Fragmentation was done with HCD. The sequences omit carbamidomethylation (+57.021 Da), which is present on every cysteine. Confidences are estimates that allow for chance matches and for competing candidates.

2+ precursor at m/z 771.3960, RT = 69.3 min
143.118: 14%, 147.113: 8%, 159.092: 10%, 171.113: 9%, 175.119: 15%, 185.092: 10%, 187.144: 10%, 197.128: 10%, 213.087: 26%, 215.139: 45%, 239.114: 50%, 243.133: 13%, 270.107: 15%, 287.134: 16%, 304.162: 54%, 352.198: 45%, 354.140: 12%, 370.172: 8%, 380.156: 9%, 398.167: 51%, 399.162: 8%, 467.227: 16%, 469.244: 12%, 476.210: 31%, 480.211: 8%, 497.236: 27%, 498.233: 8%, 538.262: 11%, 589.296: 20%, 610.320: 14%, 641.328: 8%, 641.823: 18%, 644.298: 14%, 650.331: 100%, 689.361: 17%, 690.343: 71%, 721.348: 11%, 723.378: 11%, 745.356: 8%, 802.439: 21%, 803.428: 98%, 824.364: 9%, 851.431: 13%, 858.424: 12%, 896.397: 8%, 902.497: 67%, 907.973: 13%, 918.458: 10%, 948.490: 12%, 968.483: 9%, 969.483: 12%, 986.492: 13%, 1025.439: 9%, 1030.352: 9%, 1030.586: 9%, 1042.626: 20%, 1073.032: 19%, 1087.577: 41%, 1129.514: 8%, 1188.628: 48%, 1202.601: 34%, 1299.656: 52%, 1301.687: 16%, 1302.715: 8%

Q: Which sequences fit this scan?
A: ELPDGQVITIGN(deam)ER
Conf.: very strong, 99%
Next best: none in contention

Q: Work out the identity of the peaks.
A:
internal IG-CO: 143.12
internal IG: 171.11
y1: 175.12
internal PD-CO: 185.09
internal PD: 213.09
a2: 215.14
b2: 243.13
internal PDG: 270.11
y2-NH3: 287.13
y2: 304.16
internal PDGQ: 398.17
y4: 476.21
internal PDGQV: 497.24
y5: 589.30
internal PDGQVI: 610.32
y12-H2O++: 641.33
y12-NH3++: 641.82
y12++: 650.33
y6: 690.34
b7-H2O: 721.35
y7: 803.43
y8: 902.50
y10: 1087.58
y11: 1202.60
y12: 1299.66

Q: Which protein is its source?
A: Actin, cytoplasmic 2 (ACTG1, P63261), residues 241 to 254 (shared; other genes: 9).

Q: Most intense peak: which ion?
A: m/z 650.331 corresponds to y12++, i.e. the last 12 residues (PDGQVITIGNER), charge 2+.